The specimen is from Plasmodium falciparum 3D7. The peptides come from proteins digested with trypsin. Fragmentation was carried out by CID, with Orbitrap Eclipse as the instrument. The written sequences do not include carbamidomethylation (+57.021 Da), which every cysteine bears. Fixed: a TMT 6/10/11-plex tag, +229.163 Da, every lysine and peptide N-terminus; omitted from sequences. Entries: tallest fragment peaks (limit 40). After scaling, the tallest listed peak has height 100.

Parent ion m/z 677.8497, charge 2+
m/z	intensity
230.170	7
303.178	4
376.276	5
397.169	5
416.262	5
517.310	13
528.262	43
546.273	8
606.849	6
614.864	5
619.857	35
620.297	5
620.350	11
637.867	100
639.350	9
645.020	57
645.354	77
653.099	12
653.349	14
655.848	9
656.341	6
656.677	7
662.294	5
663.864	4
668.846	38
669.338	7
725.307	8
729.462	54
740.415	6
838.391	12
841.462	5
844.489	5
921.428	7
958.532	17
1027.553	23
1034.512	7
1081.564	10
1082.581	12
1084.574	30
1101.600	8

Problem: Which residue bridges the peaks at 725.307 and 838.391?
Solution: That is a gap of 113.084, so it matches leucine or isoleucine (L/I) (residue mass 113.084).

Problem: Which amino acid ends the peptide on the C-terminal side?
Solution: It is arginine (R).

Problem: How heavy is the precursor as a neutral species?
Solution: With 1.00728 as the proton mass, (m/z − 1.00728) × 2 = 1353.685 Da.

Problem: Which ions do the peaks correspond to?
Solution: y3+ +GAR = 303.18, y4+ +L = 416.26, y5+ +T = 517.31, y7+ +VI = 729.46, y8+ +D = 844.49, y9+ +N = 958.53, b1+ +S[Phospho] = 397.17, b4+ +NDV = 725.31, b5+ +I = 838.39, b3-H3PO4+ = 528.26, b5-H3PO4+ = 740.42, b6-H3PO4+ = 841.46, b6-H2O+ = 921.43, b7-H2O+ = 1034.51, precursor-H2O++ = 668.85, precursor-NH3++ = 669.34, tag ion = 230.17

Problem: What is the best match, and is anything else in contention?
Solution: S[Phospho]NDVITLGAR
Probability correct: 99%
Other possibilities: none close

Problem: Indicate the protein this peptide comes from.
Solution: Uncharacterized protein PF3D7_1120000 (PF11_0207, Q8IIG7), residues 95 to 104.